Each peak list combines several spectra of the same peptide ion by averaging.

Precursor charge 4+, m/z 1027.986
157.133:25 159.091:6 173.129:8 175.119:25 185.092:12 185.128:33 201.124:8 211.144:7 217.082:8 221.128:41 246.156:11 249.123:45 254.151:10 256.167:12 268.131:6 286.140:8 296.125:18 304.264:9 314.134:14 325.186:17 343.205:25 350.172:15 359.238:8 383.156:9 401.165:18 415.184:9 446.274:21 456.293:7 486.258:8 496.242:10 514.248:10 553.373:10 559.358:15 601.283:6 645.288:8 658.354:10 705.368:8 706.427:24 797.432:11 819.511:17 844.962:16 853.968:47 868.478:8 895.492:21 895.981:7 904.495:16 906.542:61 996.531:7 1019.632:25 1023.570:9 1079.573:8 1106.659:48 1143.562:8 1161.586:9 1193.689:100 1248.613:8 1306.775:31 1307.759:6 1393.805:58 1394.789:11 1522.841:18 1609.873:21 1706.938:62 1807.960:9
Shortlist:
1. ALASIEDFN[Deamidated]EAFGTHFSDEEVDTIGGLVM[Oxidation]QAFGHLPAR (confidence 90%)
Mods: deamidation on N9 and oxidation on M29
Formula: C182H270N46O61S
Bonds covered: 10 of 37
Source protein: Magnesium and cobalt efflux protein CorC (corC, P0AE78)
Protein's organism: Escherichia coli
Order not fixed by the main ion series: A1-L2, E6-V28, F32-P36
Ions assigned:
y1 +R: 175.12
y2 +A: 246.16
y7: 797.43
y8 +A: 868.48
y9 +Q: 996.53
y10 +M[Oxidation]: 1143.56
b2 +AL: 185.13
b3 +A: 256.17
b4 +S: 343.21
b5 +I: 456.29
y10-CH4SO: 1079.57
b4-H2O: 325.19
a2: 157.13

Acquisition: Species: Escherichia coli. Which fragmentation method? HCD.